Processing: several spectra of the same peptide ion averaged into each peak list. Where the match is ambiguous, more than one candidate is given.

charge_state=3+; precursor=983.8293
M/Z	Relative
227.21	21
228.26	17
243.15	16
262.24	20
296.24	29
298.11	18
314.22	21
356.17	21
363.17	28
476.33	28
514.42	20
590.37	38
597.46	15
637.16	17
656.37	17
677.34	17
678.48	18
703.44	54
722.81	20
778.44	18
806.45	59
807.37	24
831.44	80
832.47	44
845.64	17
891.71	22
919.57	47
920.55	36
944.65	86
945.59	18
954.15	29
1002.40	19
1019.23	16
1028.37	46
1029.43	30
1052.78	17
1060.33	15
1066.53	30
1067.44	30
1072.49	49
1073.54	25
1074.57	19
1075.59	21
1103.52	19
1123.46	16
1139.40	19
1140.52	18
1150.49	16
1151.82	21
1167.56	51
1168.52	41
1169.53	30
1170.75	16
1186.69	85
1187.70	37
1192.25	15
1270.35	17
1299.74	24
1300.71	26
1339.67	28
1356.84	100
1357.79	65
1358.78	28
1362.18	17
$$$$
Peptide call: NRENYEIM(ox)TPESIGLNQIQLNLTSR (confidence 99%)
Mods: oxidation on M8
Molecular formula: C124H205N37O44S
Calculated mass: 2948.4662 Da
Matched intensity: 60%
Bonds covered: 16 of 24
Organism: Escherichia coli
Order taken from the database: N1-N4, P10-I13, N16-Q17, S24-R25
Fragment annotation:
a2 243.15
y2 262.24
y3 363.17
y4 476.33
b4 514.42
y5 590.37
b5 677.34
y6 703.44
a6 778.44
b6 806.45
b6 M+1 807.37
y7 831.44
y7 M+1 832.47
b7 919.57
b7 M+1 920.55
y8 944.65
y8 M+1 945.59
b18++ 1060.33
b8 1066.53
y19++ or y9 1072.49
b9-NH3 1150.49
b9 1167.56
b9 M+1 1168.52
y10 1186.69
y10 M+1 1187.70
y11 1299.74
y12 1356.84
y12 M+1 1357.79

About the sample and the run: The sample originates from Escherichia coli. Peptides were fragmented with HCD. The fragment scans are low resolution (about ±0.5 m/z).